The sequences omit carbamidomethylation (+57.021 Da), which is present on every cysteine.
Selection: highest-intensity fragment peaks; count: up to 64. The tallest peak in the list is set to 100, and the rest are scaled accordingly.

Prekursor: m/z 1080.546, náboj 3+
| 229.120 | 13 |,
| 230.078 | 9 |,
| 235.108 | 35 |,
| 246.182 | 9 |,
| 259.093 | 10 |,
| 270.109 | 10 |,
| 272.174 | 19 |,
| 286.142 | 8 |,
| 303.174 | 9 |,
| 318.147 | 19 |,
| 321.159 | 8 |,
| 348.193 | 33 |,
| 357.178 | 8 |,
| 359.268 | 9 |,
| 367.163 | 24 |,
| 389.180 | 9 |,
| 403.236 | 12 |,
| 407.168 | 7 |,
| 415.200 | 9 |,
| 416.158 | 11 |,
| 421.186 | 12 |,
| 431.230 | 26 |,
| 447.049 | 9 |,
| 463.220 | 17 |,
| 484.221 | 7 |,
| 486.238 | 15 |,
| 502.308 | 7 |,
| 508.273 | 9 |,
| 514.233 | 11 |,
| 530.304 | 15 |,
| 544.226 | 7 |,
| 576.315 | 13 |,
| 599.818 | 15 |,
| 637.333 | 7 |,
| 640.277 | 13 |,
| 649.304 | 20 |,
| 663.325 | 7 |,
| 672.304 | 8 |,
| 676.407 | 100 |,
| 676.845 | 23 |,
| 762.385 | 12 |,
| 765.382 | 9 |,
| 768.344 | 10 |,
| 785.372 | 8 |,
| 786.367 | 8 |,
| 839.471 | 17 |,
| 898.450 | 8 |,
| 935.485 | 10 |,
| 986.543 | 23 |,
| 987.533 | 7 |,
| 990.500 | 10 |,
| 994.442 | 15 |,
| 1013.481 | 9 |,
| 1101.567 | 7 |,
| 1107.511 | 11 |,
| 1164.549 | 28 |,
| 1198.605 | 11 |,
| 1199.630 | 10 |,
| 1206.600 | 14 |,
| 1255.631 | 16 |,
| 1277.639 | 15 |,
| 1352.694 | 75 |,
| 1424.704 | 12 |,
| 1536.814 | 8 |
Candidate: YAIVEWIDLGAQWDNIPGPDFYPGYLVK
How sure: fairly confident, 90%
PTMs: none | Chemical formula: C157H219N33O42 | Share of listed intensity explained: 56% | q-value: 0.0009 | Protein match: Hydrazine synthase subunit alpha (kuste2861, Q1Q0T2) | Residues: 782-809 | Organism: Kuenenia stuttgartiensis | Precursor neutral mass: 3238.616 Da
Fragment matches:
int(VE) 229.120
int(DN) 230.078
b2 235.108
y2 246.182
int(GPD) 270.109
int(DLG) 286.142
int(YPG) 318.147
b3 348.193
int(DLGA) 357.178
y3 359.268
int(PGPD) 367.163
int(VEW) 415.200
int(WDN) 416.158
int(PGYL) 431.230
int(PGPDF) 514.233
y10²⁺ 599.818
y6 676.407
y12²⁺ 676.845
b6 762.385
y7 839.471
y8 986.543
b8 990.500
y9 1101.567
y10 1198.605
y11 1255.631
y12 1352.694

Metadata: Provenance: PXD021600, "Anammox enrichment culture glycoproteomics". The study's record names Candidatus Kuenenia stuttgartensis and Candidatus Brocadia sapporoensis. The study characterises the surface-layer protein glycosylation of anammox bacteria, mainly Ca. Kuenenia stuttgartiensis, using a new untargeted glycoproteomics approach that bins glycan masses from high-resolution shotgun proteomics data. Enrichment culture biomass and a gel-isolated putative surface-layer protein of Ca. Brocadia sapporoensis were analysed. Conditions of this sample: material: enrichment culture biomass. The protease used was trypsin. Note that the data were acquired on Q Exactive with HCD fragmentation.